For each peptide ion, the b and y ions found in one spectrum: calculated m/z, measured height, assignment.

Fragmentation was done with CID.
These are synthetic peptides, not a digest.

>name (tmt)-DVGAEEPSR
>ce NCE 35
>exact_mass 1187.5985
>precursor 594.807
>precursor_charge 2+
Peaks
mz:175.119 ab:500 "y1"
mz:262.151 ab:100 "y2"
mz:345.197 ab:3200 "b1"
mz:359.204 ab:6498 "y3"
mz:444.266 ab:1100 "b2"
mz:488.246 ab:4699 "y4"
mz:501.287 ab:800 "b3"
mz:572.324 ab:1899 "b4"
mz:617.289 ab:300 "y5"
mz:688.326 ab:300 "y6"
mz:701.367 ab:6801 "b5"
mz:745.348 ab:2099 "y7"
mz:830.409 ab:9999 "b6"
mz:844.416 ab:3000 "y8"
mz:927.462 ab:100 "b7"
mz:1014.494 ab:800 "b8"
END

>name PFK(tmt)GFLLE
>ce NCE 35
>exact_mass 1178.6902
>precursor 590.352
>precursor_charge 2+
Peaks
mz:245.128 ab:428 "b2"
mz:261.145 ab:1285 "y2"
mz:330.208 ab:1142 "b4^2+"
mz:374.229 ab:571 "y3"
mz:403.742 ab:2142 "b5^2+"
mz:460.284 ab:9428 "b6^2+"
mz:468.292 ab:428 "y6^2+"
mz:516.826 ab:9999 "b7^2+"
mz:541.826 ab:428 "y7^2+"
mz:578.318 ab:286 "y5"
mz:602.386 ab:5429 "b3"
mz:659.408 ab:857 "b4"
mz:806.476 ab:2715 "b5"
mz:919.560 ab:1999 "b6"
mz:935.576 ab:1142 "y6"
mz:1032.644 ab:143 "b7"
mz:1082.645 ab:143 "y7"
END

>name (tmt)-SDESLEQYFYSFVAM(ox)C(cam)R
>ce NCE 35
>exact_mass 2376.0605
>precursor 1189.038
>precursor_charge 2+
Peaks
mz:432.229 ab:6523 "b2"
mz:553.222 ab:1739 "y4"
mz:561.272 ab:3913 "b3"
mz:648.304 ab:3044 "b4"
mz:652.291 ab:870 "y5"
mz:744.326 ab:870 "y11^2+"
mz:761.388 ab:3913 "b5"
mz:799.359 ab:1305 "y6"
mz:865.389 ab:435 "y13^2+"
mz:886.391 ab:3044 "y7"
mz:890.430 ab:9999 "b6"
mz:908.905 ab:435 "y14^2+"
mz:973.427 ab:1305 "y15^2+"
mz:1018.489 ab:7826 "b7"
mz:1030.940 ab:870 "y16^2+"
mz:1049.454 ab:3913 "y8"
mz:1196.523 ab:1305 "y9"
mz:1328.621 ab:6523 "b9"
mz:1359.586 ab:3479 "y10"
mz:1487.645 ab:4782 "y11"
mz:1491.684 ab:4348 "b10"
mz:1578.716 ab:1739 "b11"
mz:1616.687 ab:2610 "y12"
mz:1725.785 ab:1739 "b12"
mz:1729.771 ab:1305 "y13"
mz:1816.803 ab:2174 "y14"
mz:1824.853 ab:3479 "b13"
mz:1895.890 ab:1739 "b14"
mz:1945.846 ab:2174 "y15"
END

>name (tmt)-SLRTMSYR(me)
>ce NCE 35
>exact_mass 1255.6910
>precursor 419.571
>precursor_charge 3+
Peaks
mz:189.135 ab:1600 "y1"
mz:220.119 ab:100 "y3^2+"
mz:285.639 ab:300 "y4^2+"
mz:293.697 ab:3798 "b3^2+"
mz:317.202 ab:700 "b1"
mz:336.163 ab:600 "y5^2+"
mz:344.221 ab:500 "b4^2+"
mz:352.198 ab:900 "y2"
mz:409.741 ab:1800 "b5^2+"
mz:414.213 ab:9999 "y6^2+"
mz:430.286 ab:1500 "b2"
mz:439.230 ab:3899 "y3"
mz:453.257 ab:1700 "b6^2+"
mz:470.755 ab:500 "y7^2+"
mz:534.789 ab:3401 "b7^2+"
mz:570.270 ab:2199 "y4"
mz:671.318 ab:2500 "y5"
END

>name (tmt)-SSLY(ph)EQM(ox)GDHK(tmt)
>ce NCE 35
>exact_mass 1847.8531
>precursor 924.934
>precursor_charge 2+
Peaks
mz:317.202 ab:200 "b1"
mz:376.276 ab:1800 "y1"
mz:404.234 ab:300 "b2"
mz:513.335 ab:9999 "y2"
mz:517.318 ab:700 "b3"
mz:628.362 ab:400 "y3"
mz:685.383 ab:1000 "y4"
mz:723.320 ab:100 "y9^2+"
mz:737.300 ab:200 "b10^2+"
mz:760.348 ab:800 "b4"
mz:766.836 ab:500 "y10^2+"
mz:832.418 ab:600 "y5"
mz:889.391 ab:2700 "b5"
mz:960.477 ab:400 "y6"
mz:1017.449 ab:700 "b6"
mz:1089.520 ab:400 "y7"
mz:1164.485 ab:500 "b7"
mz:1221.506 ab:200 "b8"
mz:1332.549 ab:300 "y8"
mz:1336.533 ab:6401 "b9"
mz:1445.633 ab:200 "y9"
mz:1473.592 ab:600 "b10"
mz:1532.665 ab:300 "y10"
END

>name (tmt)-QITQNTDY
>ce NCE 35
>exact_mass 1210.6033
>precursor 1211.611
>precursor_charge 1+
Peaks
mz:358.229 ab:700 "b1"
mz:471.313 ab:1400 "b2"
mz:572.361 ab:1100 "b3"
mz:700.419 ab:1700 "b4"
mz:814.462 ab:2300 "b5"
mz:854.389 ab:200 "y7"
mz:915.510 ab:1600 "b6"
mz:1030.537 ab:9999 "b7"
END

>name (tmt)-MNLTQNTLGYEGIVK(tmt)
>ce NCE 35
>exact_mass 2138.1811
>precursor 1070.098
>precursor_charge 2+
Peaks
mz:361.211 ab:1132 "b1"
mz:376.276 ab:6039 "y1"
mz:475.344 ab:6601 "y2"
mz:588.428 ab:4150 "y3"
mz:645.450 ab:8490 "y4"
mz:661.880 ab:377 "y10^2+"
mz:689.385 ab:3584 "b4"
mz:774.492 ab:3774 "y5"
mz:817.444 ab:3962 "b5"
mz:931.487 ab:4904 "b6"
mz:937.556 ab:3396 "y6"
mz:994.577 ab:9999 "y7"
mz:1032.535 ab:4528 "b7"
mz:1107.661 ab:3962 "y8"
mz:1145.619 ab:5659 "b8"
mz:1202.640 ab:3396 "b9"
mz:1208.709 ab:3584 "y9"
mz:1322.752 ab:4150 "y10"
mz:1365.703 ab:2641 "b10"
mz:1450.810 ab:2264 "y11"
mz:1494.746 ab:4340 "b11"
mz:1551.858 ab:4716 "y12"
mz:1664.942 ab:3584 "y13"
mz:1763.920 ab:3962 "b14"
mz:1778.985 ab:1321 "y14"
END

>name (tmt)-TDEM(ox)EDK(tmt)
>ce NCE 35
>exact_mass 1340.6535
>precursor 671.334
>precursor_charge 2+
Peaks
mz:331.218 ab:625 "b1"
mz:376.276 ab:9999 "y1"
mz:446.245 ab:5624 "b2"
mz:491.303 ab:1875 "y2"
mz:575.287 ab:2500 "b3"
mz:620.345 ab:625 "y3"
mz:767.381 ab:937 "y4"
mz:851.365 ab:937 "b5"
mz:896.423 ab:2500 "y5"
mz:966.392 ab:6562 "b6"
mz:1011.450 ab:625 "y6"
END

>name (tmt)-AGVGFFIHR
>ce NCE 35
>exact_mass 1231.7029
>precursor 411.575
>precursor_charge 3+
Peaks
mz:120.081 ab:3200 "imm. F"
mz:156.593 ab:700 "y2^2+"
mz:175.119 ab:1700 "y1"
mz:213.135 ab:1200 "y3^2+"
mz:286.669 ab:5600 "y4^2+"
mz:312.178 ab:6801 "y2"
mz:358.229 ab:1000 "b2"
mz:360.203 ab:2199 "y5^2+"
mz:388.714 ab:1999 "y6^2+"
mz:425.262 ab:9901 "y3"
mz:457.297 ab:2300 "b3"
mz:514.319 ab:9999 "b4"
mz:529.803 ab:1100 "b8^2+"
mz:572.330 ab:7597 "y4"
mz:661.387 ab:8700 "b5"
mz:719.399 ab:400 "y5"
mz:776.420 ab:300 "y6"
mz:808.456 ab:2500 "b6"
mz:921.540 ab:600 "b7"
END

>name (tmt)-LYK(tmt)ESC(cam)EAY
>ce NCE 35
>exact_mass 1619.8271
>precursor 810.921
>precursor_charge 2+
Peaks
mz:343.254 ab:500 "b1"
mz:496.813 ab:1500 "b4^2+"
mz:506.318 ab:300 "b2"
mz:540.329 ab:400 "b5^2+"
mz:620.344 ab:1500 "b6^2+"
mz:629.224 ab:100 "y5"
mz:639.797 ab:400 "y8^2+"
mz:684.865 ab:9999 "b7^2+"
mz:720.384 ab:6401 "b8^2+"
mz:863.576 ab:300 "b3"
mz:992.618 ab:300 "b4"
mz:1079.650 ab:200 "b5"
mz:1115.524 ab:600 "y7"
mz:1239.681 ab:100 "b6"
mz:1278.587 ab:1000 "y8"
END

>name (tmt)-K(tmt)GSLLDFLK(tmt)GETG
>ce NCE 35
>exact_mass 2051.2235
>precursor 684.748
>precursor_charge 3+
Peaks
mz:322.728 ab:127 "b2^2+"
mz:366.244 ab:1392 "b3^2+"
mz:422.786 ab:2025 "b4^2+"
mz:479.328 ab:1265 "b5^2+"
mz:536.842 ab:9999 "b6^2+"
mz:587.428 ab:253 "b1"
mz:610.376 ab:3037 "b7^2+"
mz:644.450 ab:253 "b2"
mz:666.918 ab:1772 "b8^2+"
mz:720.409 ab:1899 "y5"
mz:731.482 ab:253 "b3"
mz:733.409 ab:127 "y12^2+"
mz:833.493 ab:1139 "y6"
mz:844.566 ab:380 "b4"
mz:845.547 ab:886 "b9^2+"
mz:874.058 ab:380 "b10^2+"
mz:938.579 ab:1013 "b11^2+"
mz:957.650 ab:253 "b5"
mz:980.561 ab:3417 "y7"
mz:1072.677 ab:633 "b6"
mz:1095.588 ab:1013 "y8"
mz:1208.672 ab:380 "y9"
mz:1219.745 ab:127 "b7"
mz:1332.829 ab:127 "b8"
END

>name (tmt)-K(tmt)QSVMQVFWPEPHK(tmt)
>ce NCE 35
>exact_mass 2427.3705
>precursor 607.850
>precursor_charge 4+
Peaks
mz:257.171 ab:1000 "y2^2+"
mz:305.697 ab:3899 "y3^2+"
mz:376.276 ab:2300 "y1"
mz:401.763 ab:100 "b3^2+"
mz:418.745 ab:1800 "y5^2+"
mz:451.297 ab:400 "b4^2+"
mz:509.938 ab:300 "y10^3+"
mz:511.785 ab:800 "y6^2+"
mz:513.335 ab:1000 "y2"
mz:516.817 ab:400 "b5^2+"
mz:542.960 ab:300 "y11^3+"
mz:571.971 ab:400 "y12^3+"
mz:580.847 ab:2199 "b6^2+"
mz:585.319 ab:600 "y7^2+"
mz:587.428 ab:800 "b1"
mz:610.387 ab:300 "y3"
mz:630.381 ab:4799 "b7^2+"
mz:634.853 ab:100 "y8^2+"
mz:685.041 ab:300 "b13^3+"
mz:703.915 ab:9999 "b8^2+"
mz:715.487 ab:100 "b2"
mz:739.430 ab:600 "y4"
mz:764.403 ab:200 "y10^2+"
mz:796.955 ab:4599 "b9^2+"
mz:802.519 ab:100 "b3"
mz:836.483 ab:1700 "y5"
mz:845.481 ab:100 "b10^2+"
mz:910.003 ab:3200 "b11^2+"
END